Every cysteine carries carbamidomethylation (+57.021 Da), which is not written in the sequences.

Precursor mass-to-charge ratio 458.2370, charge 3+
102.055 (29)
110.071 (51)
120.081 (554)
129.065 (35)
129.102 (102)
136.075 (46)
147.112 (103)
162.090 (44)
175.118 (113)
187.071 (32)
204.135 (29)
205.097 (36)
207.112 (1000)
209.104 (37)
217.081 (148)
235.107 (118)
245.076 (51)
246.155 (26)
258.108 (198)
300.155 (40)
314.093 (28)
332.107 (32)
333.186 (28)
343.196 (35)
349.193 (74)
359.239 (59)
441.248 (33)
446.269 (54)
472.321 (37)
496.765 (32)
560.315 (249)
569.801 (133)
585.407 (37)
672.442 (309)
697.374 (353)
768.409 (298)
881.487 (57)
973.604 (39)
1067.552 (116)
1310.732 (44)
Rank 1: SFAGELAHNLSAR 0.99
Modified residues: none
Formula: C59H93N19O19
Intensity explained: 76%
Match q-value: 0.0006
Source protein: Chromosome undetermined scaffold_15, whole genome shotgun sequence (GSPATT00006541001, A0C5H5)
Measured neutral mass: 1371.689 Da
Residues whose order the peaks leave open: S1-F2, G4-E5
Assigned peaks:
102.055	Imm-E
110.071	Imm-H
120.081	Imm-F
129.065	int AG
175.118	y1
187.071	int GE
207.112	a2
209.104	int AH
235.107	b2
246.155	y2
258.108	int AGE
300.155	int GEL
333.186	y3
349.193	y6 2+
441.248	y8 2+
446.269	y4
496.765	y9-H2O 2+
560.315	y5
569.801	y11 2+
697.374	y6
768.409	y7
881.487	y8
1067.552	y10
Probable co-eluting peptide: DESLILAR (2+), giving b2 245.076, b3 332.107, y3 359.239, y4 472.321, y5 585.407, y6 672.442

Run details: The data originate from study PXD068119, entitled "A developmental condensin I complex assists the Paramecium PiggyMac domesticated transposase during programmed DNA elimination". The sample under study is from Paramecium tetraurelia. The sample was digested using trypsin. Spectrometer: timsTOF Pro 2.